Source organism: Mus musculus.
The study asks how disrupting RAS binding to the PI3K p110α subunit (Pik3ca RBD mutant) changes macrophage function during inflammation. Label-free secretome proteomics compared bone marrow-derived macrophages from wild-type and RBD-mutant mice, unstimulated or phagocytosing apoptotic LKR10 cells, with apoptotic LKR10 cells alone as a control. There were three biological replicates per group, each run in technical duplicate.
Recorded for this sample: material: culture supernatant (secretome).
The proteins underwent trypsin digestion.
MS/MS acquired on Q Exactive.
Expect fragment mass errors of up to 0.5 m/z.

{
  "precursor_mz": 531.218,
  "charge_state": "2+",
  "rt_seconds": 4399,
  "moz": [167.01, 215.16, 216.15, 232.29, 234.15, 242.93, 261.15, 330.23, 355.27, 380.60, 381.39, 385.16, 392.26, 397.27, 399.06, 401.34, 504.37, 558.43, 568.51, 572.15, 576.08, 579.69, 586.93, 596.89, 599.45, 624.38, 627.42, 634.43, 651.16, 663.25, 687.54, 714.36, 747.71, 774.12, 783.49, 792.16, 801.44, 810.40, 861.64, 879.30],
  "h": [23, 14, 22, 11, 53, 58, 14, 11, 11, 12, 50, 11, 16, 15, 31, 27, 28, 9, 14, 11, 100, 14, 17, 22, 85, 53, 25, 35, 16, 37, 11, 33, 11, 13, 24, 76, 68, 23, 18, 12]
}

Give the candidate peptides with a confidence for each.
EMSDMSFSK - confident

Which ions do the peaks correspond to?
599.45 y5; 801.44 y7; 234.15 y2; 381.39 y3; 663.25 b6-H2O; 714.36 y6; 401.34 y7^2; 783.49 y7-H2O; 810.40 b7-H2O; 216.15 y2-H2O; 261.15 b2; 330.23 b3-H2O

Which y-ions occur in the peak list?
y2, y3, y5, y6 and y7.

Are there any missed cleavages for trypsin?
None present.

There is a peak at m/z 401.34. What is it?
The ion observed at m/z 401.34 is y7^2. It represents the last 7 residues (SDMSFSK), charge 2+.